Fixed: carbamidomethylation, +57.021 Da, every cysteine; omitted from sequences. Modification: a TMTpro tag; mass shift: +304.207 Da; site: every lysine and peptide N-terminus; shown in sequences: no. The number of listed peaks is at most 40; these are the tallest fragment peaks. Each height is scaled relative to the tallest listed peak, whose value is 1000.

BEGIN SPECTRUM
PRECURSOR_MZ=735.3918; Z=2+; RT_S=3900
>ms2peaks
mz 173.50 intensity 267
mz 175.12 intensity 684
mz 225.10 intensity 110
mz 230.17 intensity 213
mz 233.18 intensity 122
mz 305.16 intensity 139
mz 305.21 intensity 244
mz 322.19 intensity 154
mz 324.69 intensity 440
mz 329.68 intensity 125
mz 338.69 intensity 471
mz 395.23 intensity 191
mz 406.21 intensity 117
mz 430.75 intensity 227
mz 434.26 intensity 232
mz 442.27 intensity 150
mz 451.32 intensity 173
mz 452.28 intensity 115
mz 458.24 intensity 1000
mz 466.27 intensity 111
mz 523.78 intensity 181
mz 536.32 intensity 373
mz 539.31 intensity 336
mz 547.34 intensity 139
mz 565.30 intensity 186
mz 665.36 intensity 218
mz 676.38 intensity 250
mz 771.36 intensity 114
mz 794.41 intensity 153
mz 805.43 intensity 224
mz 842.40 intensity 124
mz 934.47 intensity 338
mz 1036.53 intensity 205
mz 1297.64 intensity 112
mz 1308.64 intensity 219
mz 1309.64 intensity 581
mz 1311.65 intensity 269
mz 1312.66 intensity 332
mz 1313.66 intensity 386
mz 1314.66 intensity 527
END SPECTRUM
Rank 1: ELEEEITFR
Confidence in the match: high, 99%
Share of listed intensity explained: 33%
Cleavages seen: 7 of 8
Protein's organism: Rattus norvegicus
Precursor neutral mass: 1468.769 Da
Assigned peaks:
175.12 → y1 +R
322.19 → y2 +F
536.32 → y4 +IT
665.36 → y5 +E
794.41 → y6 +E
1036.53 → y8 +LE
434.26 → b1 +E
547.34 → b2 +L
676.38 → b3 +E
805.43 → b4 +E
934.47 → b5 +E
305.16 → y2-NH3
406.21 → y3-NH3
305.21 → tag ion

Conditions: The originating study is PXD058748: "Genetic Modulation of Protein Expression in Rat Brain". The biological source of the sample is Rattus norvegicus. The sample: material: whole brain. The protease here was trypsin. Which instrument and fragmentation? Orbitrap Fusion and HCD.